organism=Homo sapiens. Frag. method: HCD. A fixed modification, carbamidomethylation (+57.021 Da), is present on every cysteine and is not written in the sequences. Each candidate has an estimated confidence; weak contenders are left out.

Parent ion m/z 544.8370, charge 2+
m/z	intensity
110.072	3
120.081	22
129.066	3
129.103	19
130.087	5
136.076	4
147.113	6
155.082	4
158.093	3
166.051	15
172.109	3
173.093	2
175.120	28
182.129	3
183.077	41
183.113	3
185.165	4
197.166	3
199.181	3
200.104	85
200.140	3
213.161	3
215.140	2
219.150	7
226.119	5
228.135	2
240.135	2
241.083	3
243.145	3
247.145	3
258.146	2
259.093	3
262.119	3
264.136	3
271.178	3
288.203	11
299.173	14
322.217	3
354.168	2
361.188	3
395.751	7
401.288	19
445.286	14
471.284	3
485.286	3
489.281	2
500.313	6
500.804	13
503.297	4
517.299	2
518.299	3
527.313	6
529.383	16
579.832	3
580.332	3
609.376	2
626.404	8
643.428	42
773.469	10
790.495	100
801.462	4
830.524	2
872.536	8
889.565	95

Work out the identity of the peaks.
y1+ +R 175.120; y2+ +I 288.203; y3+ +L 401.288; y4+ +K 529.383; y5+ +N 643.428; y5++ 322.217; y6+ +F 790.495; y6++ 395.751; y7+ +V 889.565; y7++ 445.286; b2+ +AQ 200.104; b3+ +V 299.173; b7+ 801.462; y1-NH3+ 158.093; y5-NH3+ 626.404; y6-NH3+ 773.469; y7-NH3+ 872.536; y8-NH3++ 500.804; b2-NH3+ 183.077; a2+ 172.109; a3+ 271.178; QV-CO internal 200.140; VF-CO internal 219.150; QV internal 228.135; NK internal 243.145; VF internal 247.145; FN internal 262.119; VFN internal 361.188; VFNK internal 489.281; FNKL internal 503.297; Imm-F 120.081

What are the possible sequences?
AQVFNKLIR
Estimated confidence: 90%
Not ruled out: -

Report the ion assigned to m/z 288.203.
You are looking at y2+ at m/z 288.203, which corresponds to the last 2 residues (IR), charge 1+.

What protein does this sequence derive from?
eIF5-mimic protein 1 (BZW2, Q9Y6E2), residues 112 to 120; it is shared, with other genes numbering 1.

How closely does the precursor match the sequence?
Taking 544.8324 as the calculated m/z, the error equals +8.5 ppm.

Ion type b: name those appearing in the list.
b2, b3 and b7.